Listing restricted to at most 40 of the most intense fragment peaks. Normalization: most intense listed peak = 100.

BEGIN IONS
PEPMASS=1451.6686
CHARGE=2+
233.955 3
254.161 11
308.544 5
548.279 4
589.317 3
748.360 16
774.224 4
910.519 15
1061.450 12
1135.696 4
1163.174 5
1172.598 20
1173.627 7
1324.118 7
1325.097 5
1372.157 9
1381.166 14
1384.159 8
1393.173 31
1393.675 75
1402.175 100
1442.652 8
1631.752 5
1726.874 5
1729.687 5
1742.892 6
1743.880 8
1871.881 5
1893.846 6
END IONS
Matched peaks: no assignments
Candidate: no reliable match
Measured neutral mass: 2901.323 Da

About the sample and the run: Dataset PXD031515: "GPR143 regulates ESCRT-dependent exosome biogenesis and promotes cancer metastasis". Material from Homo sapiens was analysed. MS used: Q Exactive.